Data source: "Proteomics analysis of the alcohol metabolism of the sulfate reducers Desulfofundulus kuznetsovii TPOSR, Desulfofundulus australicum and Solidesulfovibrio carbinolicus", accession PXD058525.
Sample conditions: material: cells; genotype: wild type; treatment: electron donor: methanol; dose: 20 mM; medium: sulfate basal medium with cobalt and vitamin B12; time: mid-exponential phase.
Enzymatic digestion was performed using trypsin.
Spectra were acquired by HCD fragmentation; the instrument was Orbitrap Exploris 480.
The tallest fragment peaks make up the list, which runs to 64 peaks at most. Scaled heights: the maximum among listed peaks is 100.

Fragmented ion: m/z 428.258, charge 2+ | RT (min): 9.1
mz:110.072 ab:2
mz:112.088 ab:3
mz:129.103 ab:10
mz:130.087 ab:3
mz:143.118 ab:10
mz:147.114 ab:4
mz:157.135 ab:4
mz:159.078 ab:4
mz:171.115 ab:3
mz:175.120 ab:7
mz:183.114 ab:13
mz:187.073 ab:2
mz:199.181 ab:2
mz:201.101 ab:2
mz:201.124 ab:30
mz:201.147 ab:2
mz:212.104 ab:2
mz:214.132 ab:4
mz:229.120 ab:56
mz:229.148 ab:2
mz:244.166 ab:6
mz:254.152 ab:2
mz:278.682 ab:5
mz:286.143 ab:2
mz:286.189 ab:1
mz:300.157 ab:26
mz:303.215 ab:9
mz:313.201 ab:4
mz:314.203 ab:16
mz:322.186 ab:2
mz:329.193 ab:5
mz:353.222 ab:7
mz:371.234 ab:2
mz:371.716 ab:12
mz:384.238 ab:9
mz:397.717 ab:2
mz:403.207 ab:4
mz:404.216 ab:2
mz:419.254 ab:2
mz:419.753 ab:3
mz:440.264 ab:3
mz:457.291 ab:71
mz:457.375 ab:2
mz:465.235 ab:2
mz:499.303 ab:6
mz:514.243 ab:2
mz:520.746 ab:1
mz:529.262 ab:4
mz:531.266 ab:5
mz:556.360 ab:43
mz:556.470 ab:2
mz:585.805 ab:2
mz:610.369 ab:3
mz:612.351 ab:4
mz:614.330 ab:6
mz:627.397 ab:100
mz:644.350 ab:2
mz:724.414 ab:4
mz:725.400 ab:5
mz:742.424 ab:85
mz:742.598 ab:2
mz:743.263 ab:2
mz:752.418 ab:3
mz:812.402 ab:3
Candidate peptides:
1. LDAVGRPK, 0.99
Elemental formula: C37H66N12O11 | Matched intensity: 82% | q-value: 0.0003 | From protein: Thiamine biosynthesis protein ThiF (C3Y92_01790, A0A4P6I5N4) | Location: 131-138 | Precursor neutral mass: 854.501 Da | Residues whose order the peaks leave open: G5-R6
Assignments: 627.397: y6 | 742.424: y7 | 457.291: y4 | 229.120: b2 | 556.360: y5 | 201.124: a2 | 300.157: b3 | 314.203: y6++ | 371.716: y7++ | 129.103: y1-H2O | 143.118: int AV-CO | 384.238: int AVGR | 244.166: y2 | 278.682: y5++ | 725.400: y7-NH3 | 214.132: int GR | 612.351: b6 | 147.114: y1 | 724.414: y7-H2O | 159.078: int DA-CO | 313.201: int VGR | 112.088: immonium R-NH3 | 171.115: int AV | 610.369: y6-NH3 | 440.264: y4-NH3 | 130.087: y1-NH3 | 187.073: int DA | 229.148: y4++ | 286.143: int DAV | 419.254: p-H2O++